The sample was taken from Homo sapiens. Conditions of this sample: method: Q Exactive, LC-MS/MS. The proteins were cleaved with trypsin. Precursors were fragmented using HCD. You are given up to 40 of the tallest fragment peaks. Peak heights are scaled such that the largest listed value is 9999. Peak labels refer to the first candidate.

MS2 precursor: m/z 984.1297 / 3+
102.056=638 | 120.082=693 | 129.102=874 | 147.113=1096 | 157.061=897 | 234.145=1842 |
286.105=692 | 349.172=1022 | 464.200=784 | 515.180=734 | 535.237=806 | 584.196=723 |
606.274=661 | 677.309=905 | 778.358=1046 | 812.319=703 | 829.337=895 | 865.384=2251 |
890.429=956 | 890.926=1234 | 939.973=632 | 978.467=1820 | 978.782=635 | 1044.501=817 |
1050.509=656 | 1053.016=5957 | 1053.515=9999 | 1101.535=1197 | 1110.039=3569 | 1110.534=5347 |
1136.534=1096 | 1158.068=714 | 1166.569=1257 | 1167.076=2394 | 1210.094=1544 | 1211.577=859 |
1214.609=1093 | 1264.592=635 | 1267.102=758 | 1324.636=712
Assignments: y1+ +K = 147.113, y2+ +S = 234.145, y3+ +D = 349.172, y4+ +D = 464.200, y5+ +A = 535.237, y6+ +A = 606.274, y7+ +A = 677.309, y8+ +T = 778.358, y9+ +S = 865.384, y10+ +L = 978.467, y12+ +SA = 1136.534, y13+ +Q = 1264.592, y17++ = 890.429, y18++ +V = 939.973, y20++ +PE = 1053.016, y21++ +N = 1110.039, y22++ +L = 1166.569, y23++ +S = 1210.094, y24++ +N = 1267.102, y1-H2O+ = 129.102, y20-NH3++ = 1044.501, y21-NH3++ = 1101.535, y22-NH3++ = 1158.068, b2-H2O+ = 157.061, b3-H2O+ = 286.105, b5-NH3+ = 515.180, b8-NH3+ = 829.337, imm. E = 102.056, y17++ 13C = 890.926, y20++ 13C = 1053.515, y21++ 13C = 1110.534, y22++ 13C = 1167.076
Putative IDs: {"SSENNSLNPEVMREVQSALSTAAADDSK": "99%"}
PTMs: none
Chemical formula: C118H196N36O50S
Precursor mass error: +1.7 ppm
Matched intensity: 90%
Backbone bonds with an ion: 19 of 27
Organism: Homo sapiens
Observed mass: 2949.367 Da